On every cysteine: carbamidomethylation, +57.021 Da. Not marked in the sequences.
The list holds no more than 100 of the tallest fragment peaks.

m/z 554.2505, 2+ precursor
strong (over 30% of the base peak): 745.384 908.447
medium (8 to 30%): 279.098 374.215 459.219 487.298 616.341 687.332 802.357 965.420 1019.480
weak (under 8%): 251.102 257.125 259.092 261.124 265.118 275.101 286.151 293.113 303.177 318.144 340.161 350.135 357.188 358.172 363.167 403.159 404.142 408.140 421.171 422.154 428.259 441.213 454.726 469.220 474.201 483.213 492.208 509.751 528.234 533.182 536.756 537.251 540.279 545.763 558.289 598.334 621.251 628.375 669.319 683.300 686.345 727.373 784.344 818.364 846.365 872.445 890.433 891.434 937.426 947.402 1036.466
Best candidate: AAYDEVTTHT, probability 99%
PTMs: none
Theoretical neutral mass: 1106.4880 Da
Share of listed intensity explained: 24%
Protein's organism: Myxococcus xanthus
Measured neutral mass: 1106.486 Da
Cleavage: one end was not made by the enzyme
Assignments: 257.125 [y2] | 358.172 [y3] | 459.219 [y4] | 558.289 [y5] | 687.332 [y6] | 802.357 [y7] | 965.420 [y8] | 483.213 [y8++] | 1036.466 [y9] | 421.171 [b4] | 340.161 [y3-H2O] | 441.213 [y4-H2O] | 540.279 [y5-H2O] | 669.319 [y6-H2O] | 784.344 [y7-H2O] | 947.402 [y8-H2O] | 403.159 [b4-H2O] | 350.135 [internal-AYD] | 408.140 [internal-YDE]

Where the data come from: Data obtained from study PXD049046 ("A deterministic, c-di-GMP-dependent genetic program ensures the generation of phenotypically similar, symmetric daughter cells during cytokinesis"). Material from Myxococcus xanthus was analysed. Proteins were digested with trypsin. Instrument: Orbitrap Exploris 480 (fragmentation by HCD).